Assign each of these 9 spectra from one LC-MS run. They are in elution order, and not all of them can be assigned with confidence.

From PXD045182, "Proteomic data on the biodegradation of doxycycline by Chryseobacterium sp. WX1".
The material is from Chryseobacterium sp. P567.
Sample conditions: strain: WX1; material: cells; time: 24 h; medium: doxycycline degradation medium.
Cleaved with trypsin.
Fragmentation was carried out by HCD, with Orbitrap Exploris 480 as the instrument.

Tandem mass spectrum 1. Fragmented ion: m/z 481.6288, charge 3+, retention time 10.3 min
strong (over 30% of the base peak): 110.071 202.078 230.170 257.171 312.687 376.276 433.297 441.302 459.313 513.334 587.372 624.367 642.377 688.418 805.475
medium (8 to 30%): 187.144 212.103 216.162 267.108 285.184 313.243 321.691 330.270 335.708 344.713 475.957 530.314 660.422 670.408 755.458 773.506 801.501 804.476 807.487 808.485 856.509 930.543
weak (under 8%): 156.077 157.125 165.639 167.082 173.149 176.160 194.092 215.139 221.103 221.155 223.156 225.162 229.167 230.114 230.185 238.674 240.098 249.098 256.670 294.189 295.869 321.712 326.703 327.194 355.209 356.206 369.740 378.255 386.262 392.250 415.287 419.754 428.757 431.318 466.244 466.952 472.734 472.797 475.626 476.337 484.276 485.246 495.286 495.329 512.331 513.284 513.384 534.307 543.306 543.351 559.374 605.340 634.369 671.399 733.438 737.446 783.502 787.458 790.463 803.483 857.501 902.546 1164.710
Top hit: K(+229.16)TQTIEHK(+229.16), probability 0.90
Intensity explained: 72%
Observed mass: 1441.865 Da
Annotated peaks: 110.071 H immonium; 187.144 internal-TI-28; 212.103 internal-TQ-18; 215.139 internal-TI; 221.155 b2-18^2; 230.114 internal-TQ; 230.170 intact tag; 249.098 internal-EH-18; 257.171 y2^2; 267.108 internal-EH; 285.184 b3-18^2; 294.189 b3^2; 312.687 y3-18^2; 321.691 y3^2; 330.270 a1; 335.708 b4-18^2; 344.713 b4^2; 376.276 y1; 392.250 b5-18^2; 419.754 y5-18^2; 428.757 y5^2; 431.318 a2; 441.302 b2-18; 459.313 b2; 475.626 parent-18^3; 475.957 parent-17^3; 484.276 y6-17^2; 513.334 y2; 534.307 b7^2; 543.306 y7^2; 559.374 a3; 587.372 b3; 624.367 y3-18; 642.377 y3; 660.422 a4; 670.408 b4-18; 671.399 b4-17; 688.418 b4; 737.446 y4-18; 755.458 y4; 773.506 a5; 801.501 b5; 856.509 y5; 902.546 a6; 930.543 b6

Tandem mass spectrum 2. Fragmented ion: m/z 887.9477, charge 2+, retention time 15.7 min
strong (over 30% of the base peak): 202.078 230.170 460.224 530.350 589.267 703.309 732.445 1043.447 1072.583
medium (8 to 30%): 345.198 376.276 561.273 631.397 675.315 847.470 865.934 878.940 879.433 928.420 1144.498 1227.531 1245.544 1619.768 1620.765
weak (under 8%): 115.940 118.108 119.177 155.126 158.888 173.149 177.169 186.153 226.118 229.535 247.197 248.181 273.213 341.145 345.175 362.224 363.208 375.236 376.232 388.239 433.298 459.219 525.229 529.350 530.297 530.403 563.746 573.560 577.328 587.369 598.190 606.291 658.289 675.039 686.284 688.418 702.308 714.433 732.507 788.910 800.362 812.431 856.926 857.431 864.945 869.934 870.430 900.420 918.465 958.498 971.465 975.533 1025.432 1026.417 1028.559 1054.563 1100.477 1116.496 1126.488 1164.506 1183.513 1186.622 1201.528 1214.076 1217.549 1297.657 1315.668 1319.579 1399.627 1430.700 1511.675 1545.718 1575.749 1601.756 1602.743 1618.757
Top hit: none found
Observed mass: 1773.881 Da

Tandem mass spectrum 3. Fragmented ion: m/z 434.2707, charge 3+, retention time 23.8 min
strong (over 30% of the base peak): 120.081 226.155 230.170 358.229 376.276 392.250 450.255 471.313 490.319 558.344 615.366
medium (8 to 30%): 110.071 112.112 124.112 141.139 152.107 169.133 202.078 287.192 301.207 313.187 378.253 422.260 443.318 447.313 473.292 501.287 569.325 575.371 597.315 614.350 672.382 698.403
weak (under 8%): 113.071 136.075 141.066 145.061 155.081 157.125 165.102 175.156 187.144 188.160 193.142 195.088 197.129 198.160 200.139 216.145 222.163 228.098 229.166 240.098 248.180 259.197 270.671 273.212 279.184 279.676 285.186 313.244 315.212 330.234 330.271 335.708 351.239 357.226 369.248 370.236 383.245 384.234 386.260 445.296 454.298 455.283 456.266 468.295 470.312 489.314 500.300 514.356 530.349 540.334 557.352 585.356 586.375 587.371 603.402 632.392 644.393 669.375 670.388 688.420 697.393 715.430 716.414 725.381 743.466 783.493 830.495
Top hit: (+229.16)-AGISGT(-18.01)INK(+229.16), probability 0.90
Intensity explained: 46%
Observed mass: 1299.790 Da
Annotated peaks: 228.098 internal-SGT(-18.01); 230.170 intact tag; 273.212 a1; 301.207 b1; 330.234 a2; 358.229 b2; 376.276 y1; 443.318 a3; 471.313 b3; 473.292 y2-17; 490.319 y2; 530.349 a4; 540.334 b4-18; 558.344 b4; 586.375 y3-17; 587.371 a5; 603.402 y3; 615.366 b5; 698.403 b6; 743.466 y5; 830.495 y6

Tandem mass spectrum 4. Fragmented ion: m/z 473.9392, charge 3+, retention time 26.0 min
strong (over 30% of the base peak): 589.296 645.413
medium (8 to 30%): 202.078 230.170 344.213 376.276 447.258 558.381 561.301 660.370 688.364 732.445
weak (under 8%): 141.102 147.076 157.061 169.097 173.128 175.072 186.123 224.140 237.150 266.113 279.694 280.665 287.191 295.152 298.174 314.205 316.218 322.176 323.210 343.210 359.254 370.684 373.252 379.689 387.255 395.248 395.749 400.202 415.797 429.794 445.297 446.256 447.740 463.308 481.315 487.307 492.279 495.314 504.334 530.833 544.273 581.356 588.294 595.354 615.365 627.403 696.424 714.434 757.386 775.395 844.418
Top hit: (+229.16)-GGMNVSSLS(-18.01)K(+229.16), probability 0.65 or (+229.16)-GGMNVSS(-18.01)LSK(+229.16), probability 0.15
Too few site-determining ions to place the modification firmly.
Observed mass: 1418.796 Da
Annotated peaks for the leading candidate: 147.076 internal-SS-28; 157.061 internal-SS-18; 175.072 internal-SS; 230.170 intact tag; 279.694 y3^2; 287.191 b1; 314.205 y4-18^2; 316.218 a2; 323.210 y4^2; 344.213 b2; 376.276 y1; 445.297 y2; 447.258 a3; 558.381 y3; 561.301 a4; 589.296 b4; 627.403 y4-18; 645.413 y4; 660.370 a5; 688.364 b5; 714.434 y5-18; 732.445 y5; 757.386 b6-18; 775.395 b6; 844.418 b7-18

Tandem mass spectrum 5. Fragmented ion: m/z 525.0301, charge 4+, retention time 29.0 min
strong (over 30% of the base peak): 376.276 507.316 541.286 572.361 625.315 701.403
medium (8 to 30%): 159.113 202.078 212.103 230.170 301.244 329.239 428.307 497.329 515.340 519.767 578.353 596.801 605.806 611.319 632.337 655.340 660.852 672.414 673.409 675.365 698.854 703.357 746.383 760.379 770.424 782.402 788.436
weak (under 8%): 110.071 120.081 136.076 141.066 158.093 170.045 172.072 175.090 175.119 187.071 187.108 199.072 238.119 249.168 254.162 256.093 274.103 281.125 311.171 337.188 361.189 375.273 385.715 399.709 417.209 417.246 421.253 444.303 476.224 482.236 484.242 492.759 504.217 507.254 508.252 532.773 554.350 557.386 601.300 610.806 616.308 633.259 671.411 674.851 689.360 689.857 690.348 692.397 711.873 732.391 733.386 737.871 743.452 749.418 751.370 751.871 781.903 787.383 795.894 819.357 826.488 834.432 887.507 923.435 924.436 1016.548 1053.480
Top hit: none found
Observed mass: 2096.091 Da

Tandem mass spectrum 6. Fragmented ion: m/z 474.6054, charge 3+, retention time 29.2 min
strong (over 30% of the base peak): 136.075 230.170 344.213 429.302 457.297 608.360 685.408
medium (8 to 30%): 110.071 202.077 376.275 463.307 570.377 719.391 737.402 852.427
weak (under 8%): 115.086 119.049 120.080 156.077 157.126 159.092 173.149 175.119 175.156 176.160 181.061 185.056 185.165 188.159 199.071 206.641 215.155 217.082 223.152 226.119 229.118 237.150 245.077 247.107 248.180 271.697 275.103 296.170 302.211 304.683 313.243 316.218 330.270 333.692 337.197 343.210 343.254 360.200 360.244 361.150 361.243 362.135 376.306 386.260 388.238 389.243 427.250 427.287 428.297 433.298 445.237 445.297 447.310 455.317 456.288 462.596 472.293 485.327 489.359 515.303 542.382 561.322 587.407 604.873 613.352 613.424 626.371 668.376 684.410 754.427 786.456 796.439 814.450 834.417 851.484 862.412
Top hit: (+229.16)-NIIDEYS(-18.01)K(+229.16), probability 0.85
Intensity explained: 75%
Observed mass: 1420.794 Da
Annotated peaks: 136.075 Y immonium; 217.082 internal-DE-28; 223.152 y2^2; 229.118 internal-ID; 230.170 intact tag; 245.077 internal-DE; 296.170 y3-17^2; 304.683 y3^2; 316.218 a1; 344.213 b1; 360.200 y4-18^2; 362.135 internal-EYS(-18.01); 376.275 y1; 427.287 y2-18; 429.302 a2; 445.297 y2; 457.297 b2; 542.382 a3; 570.377 b3; 608.360 y3; 668.376 b4-17; 685.408 b4; 719.391 y4-18; 737.402 y4; 786.456 a5; 796.439 b5-18; 814.450 b5; 834.417 y5-18; 852.427 y5

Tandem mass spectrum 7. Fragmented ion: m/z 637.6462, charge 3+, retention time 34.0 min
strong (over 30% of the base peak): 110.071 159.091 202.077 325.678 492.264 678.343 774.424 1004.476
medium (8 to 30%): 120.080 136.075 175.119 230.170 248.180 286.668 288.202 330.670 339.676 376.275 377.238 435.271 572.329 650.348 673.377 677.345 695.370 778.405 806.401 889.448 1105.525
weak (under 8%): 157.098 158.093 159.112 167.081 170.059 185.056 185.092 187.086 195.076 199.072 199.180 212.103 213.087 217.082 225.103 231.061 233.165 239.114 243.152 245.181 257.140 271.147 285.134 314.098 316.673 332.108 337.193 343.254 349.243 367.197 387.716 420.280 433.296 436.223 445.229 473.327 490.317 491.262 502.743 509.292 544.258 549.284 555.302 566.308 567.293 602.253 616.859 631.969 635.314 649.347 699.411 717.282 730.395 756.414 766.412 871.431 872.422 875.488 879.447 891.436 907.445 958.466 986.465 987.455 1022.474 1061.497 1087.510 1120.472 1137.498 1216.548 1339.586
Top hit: (+229.16)-FDWQTN(+0.98)DTTHFIR, probability 0.99
Intensity explained: 70%
Observed mass: 1909.917 Da
Annotated peaks: 110.071 H immonium; 120.080 F immonium; 158.093 y1-17; 159.091 W immonium; 175.119 y1; 199.072 internal-TN(+0.98)-18; 217.082 internal-TN(+0.98); 230.170 intact tag; 231.061 internal-N(+0.98)D; 239.114 internal-TH; 257.140 internal-HF-28; 285.134 internal-HF; 286.668 y4^2; 288.202 y2; 314.098 internal-TN(+0.98)D-18; 332.108 internal-TN(+0.98)D; 337.193 y5^2; 349.243 a1; 377.238 b1; 387.716 y6^2; 435.271 y3; 436.223 y7-18^2; 445.229 y7^2; 492.264 b2; 502.743 y8^2; 544.258 y9-18^2; 555.302 y4-17; 572.329 y4; 631.969 parent-17^3; 650.348 a3; 673.377 y5; 678.343 b3; 756.414 y6-18; 774.424 y6; 778.405 a4; 806.401 b4; 872.422 y7-17; 889.448 y7; 907.445 b5; 986.465 y8-18; 987.455 y8-17; 1004.476 y8; 1022.474 b6; 1087.510 y9-18; 1105.525 y9; 1120.472 b7-17; 1137.498 b7; 1216.548 y10-17; 1339.586 b9

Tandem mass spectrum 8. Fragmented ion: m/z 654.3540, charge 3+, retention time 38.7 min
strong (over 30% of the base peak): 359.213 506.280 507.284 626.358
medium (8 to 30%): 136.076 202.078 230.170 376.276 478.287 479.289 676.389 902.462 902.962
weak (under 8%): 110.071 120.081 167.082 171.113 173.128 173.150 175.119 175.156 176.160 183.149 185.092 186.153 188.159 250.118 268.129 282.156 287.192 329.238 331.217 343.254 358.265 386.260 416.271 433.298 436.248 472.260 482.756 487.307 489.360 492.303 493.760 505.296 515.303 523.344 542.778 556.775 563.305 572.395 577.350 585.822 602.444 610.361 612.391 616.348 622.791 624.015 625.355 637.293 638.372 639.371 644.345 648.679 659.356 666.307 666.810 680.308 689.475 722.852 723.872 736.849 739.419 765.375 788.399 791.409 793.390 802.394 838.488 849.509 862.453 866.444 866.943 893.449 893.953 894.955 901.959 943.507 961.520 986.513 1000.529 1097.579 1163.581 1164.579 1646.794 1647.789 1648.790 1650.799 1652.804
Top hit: (+229.16)-GVEEFAVEC(+57.02)SILK(+229.16) plus a sodium ion in place of a proton (+21.982 Da), site not determined, probability 0.40
Observed mass: 1960.040 Da
Annotated peaks: 120.081 F immonium; 230.170 intact tag; 287.192 b1; 358.265 a2; 376.276 y1; 386.260 b2; 487.307 a3; 489.360 y2; 515.303 b3; 585.822 y8^2; 602.444 y3; 616.348 a4; 644.345 b4; 648.679 parent-17^3; 659.356 y9^2; 689.475 y4; 723.872 y10^2; 788.399 y11^2; 791.409 b5; 849.509 y5; 862.453 b6; 943.507 b7-18; 961.520 b7; 1000.529 y6

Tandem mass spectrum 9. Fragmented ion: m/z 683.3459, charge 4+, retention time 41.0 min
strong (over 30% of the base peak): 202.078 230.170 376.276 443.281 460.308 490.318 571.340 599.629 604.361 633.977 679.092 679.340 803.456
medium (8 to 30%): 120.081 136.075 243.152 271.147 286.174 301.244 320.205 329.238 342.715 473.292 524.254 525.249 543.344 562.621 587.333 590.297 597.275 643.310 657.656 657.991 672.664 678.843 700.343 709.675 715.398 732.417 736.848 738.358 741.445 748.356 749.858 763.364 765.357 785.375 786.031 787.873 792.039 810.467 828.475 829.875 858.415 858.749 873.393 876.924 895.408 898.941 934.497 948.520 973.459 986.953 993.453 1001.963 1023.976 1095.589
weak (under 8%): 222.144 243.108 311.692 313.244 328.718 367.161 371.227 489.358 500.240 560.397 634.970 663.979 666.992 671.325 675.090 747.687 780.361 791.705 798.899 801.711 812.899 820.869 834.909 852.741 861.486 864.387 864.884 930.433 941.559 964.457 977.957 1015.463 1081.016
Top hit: unidentified
Observed mass: 2729.354 Da